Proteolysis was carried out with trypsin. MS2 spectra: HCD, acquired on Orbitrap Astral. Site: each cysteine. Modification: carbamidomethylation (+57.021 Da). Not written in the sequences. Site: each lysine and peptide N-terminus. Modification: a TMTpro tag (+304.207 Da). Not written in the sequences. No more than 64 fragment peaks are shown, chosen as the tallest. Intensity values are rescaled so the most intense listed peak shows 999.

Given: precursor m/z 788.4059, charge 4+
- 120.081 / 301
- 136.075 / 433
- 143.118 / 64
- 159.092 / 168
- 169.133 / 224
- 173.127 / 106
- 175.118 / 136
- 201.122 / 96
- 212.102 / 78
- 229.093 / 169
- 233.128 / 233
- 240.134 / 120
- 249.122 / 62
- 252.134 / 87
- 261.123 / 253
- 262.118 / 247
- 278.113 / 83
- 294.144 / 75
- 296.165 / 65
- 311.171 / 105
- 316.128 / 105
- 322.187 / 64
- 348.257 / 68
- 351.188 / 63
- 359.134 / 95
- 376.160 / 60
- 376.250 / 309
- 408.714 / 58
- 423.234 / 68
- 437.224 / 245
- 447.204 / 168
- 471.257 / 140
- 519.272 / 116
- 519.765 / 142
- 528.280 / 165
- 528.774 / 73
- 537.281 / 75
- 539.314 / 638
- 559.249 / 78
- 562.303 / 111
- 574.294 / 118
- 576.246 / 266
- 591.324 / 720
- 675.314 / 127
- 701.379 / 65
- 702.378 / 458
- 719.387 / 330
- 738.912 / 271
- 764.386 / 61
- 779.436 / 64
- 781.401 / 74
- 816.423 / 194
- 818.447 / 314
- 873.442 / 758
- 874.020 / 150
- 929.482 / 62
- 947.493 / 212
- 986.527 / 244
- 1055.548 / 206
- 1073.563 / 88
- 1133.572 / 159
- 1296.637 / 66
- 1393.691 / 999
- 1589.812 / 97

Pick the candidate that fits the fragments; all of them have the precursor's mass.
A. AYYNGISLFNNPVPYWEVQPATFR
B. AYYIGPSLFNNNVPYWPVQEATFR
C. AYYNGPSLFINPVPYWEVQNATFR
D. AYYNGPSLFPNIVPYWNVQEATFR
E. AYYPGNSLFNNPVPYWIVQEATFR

Choice A (AYYNGISLFNNPVPYWEVQPATFR).

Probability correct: 99%
Labelled peaks: [(1393.691, "y11"), (873.442, "b5"), (591.324, "y5"), (539.314, "b2"), (702.378, "b3"), (136.075, "imm. Y"), (719.387, "y6"), (818.447, "y7"), (376.250, "b1"), (120.081, "imm. F"), (576.246, "int PYWE"), (261.123, "int PY"), (262.118, "int FN"), (986.527, "b6"), (233.128, "int PY-CO"), (947.493, "y8"), (1055.548, "b7-H2O"), (816.423, "b4"), (229.093, "int NN"), (447.204, "int PYW"), (159.092, "imm. W"), (1133.572, "y9"), (175.118, "y1"), (675.314, "int PYWEV"), (574.294, "y5-NH3"), (173.127, "int IS-CO"), (311.171, "int NPV"), (316.128, "int WE"), (1589.812, "y13"), (201.122, "int IS"), (1073.563, "b7"), (278.113, "int YN"), (212.102, "int NP"), (423.234, "y3"), (348.257, "a1"), (1296.637, "y10"), (296.165, "y5^2"), (322.187, "y2"), (351.188, "y6-H2O^2"), (929.482, "y8-H2O"), (249.122, "int TF"), (376.160, "int FNN")]